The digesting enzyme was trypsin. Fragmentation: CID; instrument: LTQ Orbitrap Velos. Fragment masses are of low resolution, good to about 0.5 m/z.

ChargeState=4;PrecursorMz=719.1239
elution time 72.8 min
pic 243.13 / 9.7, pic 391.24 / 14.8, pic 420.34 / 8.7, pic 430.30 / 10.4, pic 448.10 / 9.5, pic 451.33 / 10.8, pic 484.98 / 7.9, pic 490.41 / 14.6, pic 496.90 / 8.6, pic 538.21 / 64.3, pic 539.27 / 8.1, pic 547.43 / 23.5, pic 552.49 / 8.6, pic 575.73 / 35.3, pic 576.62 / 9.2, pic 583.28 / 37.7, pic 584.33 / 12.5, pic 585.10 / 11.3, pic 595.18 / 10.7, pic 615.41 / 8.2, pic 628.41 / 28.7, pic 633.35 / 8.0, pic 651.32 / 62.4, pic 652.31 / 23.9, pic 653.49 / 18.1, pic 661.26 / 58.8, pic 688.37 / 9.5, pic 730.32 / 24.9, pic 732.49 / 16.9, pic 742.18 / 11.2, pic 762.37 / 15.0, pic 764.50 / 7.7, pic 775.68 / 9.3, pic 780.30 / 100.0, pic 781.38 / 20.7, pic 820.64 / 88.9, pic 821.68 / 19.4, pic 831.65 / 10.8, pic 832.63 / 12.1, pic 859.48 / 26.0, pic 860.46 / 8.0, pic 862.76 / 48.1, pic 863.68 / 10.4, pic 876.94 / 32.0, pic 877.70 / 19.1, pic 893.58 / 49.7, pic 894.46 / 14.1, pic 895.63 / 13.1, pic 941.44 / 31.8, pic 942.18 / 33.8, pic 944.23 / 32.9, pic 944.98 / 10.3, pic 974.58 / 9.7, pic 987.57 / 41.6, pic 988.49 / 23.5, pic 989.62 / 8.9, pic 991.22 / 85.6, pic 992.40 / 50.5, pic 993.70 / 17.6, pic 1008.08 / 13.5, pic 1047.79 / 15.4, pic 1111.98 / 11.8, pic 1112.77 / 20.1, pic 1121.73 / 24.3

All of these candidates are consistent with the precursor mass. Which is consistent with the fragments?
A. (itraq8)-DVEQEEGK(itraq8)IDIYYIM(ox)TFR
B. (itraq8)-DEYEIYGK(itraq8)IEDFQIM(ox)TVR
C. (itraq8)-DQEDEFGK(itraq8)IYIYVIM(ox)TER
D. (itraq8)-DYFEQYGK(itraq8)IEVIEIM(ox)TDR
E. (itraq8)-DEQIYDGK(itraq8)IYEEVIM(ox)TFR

Option: D; peptide: (itraq8)-DYFEQYGK(itraq8)IEVIEIM(ox)TDR. The number of matched b and y ions is 4 for A, 3 for B, 6 for C, 24 for D and 4 for E.

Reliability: 99%
Fragment annotation: 780.30 [y6] | 820.64 [b8 2+] | 991.22 [b11 2+] | 538.21 [y4] | 651.32 [y5] | 893.58 [y7] | 862.76 [y12 2+] | 987.57 [b5] | 583.28 [b2] | 575.73 [y12 3+ or b6 2+] | 944.23 [y13 2+] | 876.94 [b9 2+] | 941.44 [b10 2+] | 859.48 [b4] | 730.32 [b3] | 1121.73 [y9] | 652.31 [y5 13C] | 988.49 [b5 13C] | 781.38 [y6 13C] | 1047.79 [b12 2+] | 762.37 [y6-H2O] | 391.24 [y3] | 894.46 [y7 13C] | 1008.08 [y14 2+] | 584.33 [b2 13C] | 1111.98 [b13 2+] | 974.58 [y8-H2O] | 420.34 [b1] | 496.90 [y8 2+] | 539.27 [y4 13C] | 860.46 [b4 13C] | 633.35 [y5-H2O] | 764.50 [y16 3+]